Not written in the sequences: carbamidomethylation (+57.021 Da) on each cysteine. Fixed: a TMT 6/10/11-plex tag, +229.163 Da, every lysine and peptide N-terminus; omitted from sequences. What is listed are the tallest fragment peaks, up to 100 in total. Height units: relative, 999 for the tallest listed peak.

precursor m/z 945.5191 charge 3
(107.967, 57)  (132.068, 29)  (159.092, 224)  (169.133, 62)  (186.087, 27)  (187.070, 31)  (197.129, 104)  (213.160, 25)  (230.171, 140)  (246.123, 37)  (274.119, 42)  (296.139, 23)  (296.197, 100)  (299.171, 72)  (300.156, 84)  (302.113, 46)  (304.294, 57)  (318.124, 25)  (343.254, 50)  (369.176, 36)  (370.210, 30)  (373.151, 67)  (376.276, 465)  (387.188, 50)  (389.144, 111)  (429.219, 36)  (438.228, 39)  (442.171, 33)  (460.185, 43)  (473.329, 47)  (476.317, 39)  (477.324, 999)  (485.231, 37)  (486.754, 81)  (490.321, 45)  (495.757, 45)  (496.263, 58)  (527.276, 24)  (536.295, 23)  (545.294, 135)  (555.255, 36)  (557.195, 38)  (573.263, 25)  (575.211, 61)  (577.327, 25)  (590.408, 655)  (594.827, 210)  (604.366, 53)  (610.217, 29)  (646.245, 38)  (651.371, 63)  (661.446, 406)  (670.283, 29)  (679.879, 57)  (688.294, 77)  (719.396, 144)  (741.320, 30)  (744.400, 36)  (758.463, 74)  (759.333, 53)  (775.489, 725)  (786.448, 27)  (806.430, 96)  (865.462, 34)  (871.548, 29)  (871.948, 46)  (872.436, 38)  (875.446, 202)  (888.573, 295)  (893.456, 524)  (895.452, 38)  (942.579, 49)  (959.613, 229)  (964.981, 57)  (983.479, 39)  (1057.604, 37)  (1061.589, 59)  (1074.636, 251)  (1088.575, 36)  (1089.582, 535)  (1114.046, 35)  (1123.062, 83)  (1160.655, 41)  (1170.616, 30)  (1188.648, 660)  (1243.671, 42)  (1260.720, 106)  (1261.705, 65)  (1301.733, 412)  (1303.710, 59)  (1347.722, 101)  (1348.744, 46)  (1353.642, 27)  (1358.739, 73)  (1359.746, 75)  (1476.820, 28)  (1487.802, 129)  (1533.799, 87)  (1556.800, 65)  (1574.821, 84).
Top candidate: LFNDSSPVVLGESWDALNAITK [99%]
Formula: C123[13C]8H206N28[15N]2O39
Precursor mass error: +3.1 ppm
Intensity explained: 79%
Backbone bonds with an ion: 20 of 21
Observed mass: 2833.535 Da
Annotated peaks: 159.09: imm. W; 169.13: internal-PV-CO; 186.09: internal-NA; 187.07: internal-GE; 197.13: internal-PV; 213.16: internal-VL; 230.17: tag ion; 246.12: internal-SW-CO; 274.12: internal-SW; 296.20: internal-PVV; 299.17: internal-ALN; 300.16: internal-LGE; 302.11: internal-WD; 343.25: b(1); 370.21: internal-ALNA; 373.15: internal-WDA; 376.28: y(1); 387.19: internal-LGES; 389.14: internal-SWD; 460.19: internal-GESW; 477.32: y(2); 490.32: b(2); 590.41: y(3); 604.37: b(3); 661.45: y(4); 719.40: b(4); 744.40: y(19)^3+; 758.46: y(5)-NH3; 775.49: y(5); 806.43: b(5); 865.46: a(6); 871.55: y(6)-NH3; 875.45: b(6)-H2O; 888.57: y(6); 893.46: b(6); 942.58: y(7)-NH3; 959.61: y(7); 1057.60: y(8)-NH3; 1061.59: a(8); 1074.64: y(8); 1089.58: b(8); 1160.66: a(9); 1188.65: b(9); 1260.72: y(9); 1301.73: b(10); 1358.74: b(11); 1359.75: b(11) 13C; 1487.80: b(12); 1533.80: y(12); 1556.80: b(13)-H2O; 1574.82: b(13)

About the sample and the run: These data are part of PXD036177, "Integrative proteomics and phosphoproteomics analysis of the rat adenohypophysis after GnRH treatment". The biological material was derived from Rattus norvegicus. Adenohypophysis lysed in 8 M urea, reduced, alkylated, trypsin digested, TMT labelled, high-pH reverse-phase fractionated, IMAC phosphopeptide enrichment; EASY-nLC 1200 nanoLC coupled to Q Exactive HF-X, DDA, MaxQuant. Conditions of this sample: material: adenohypophysis; multiplexed conditions: negative control and GnRH (gonadorelin) treated. Digestion protease: trypsin. The technique used to fragment the peptides was HCD.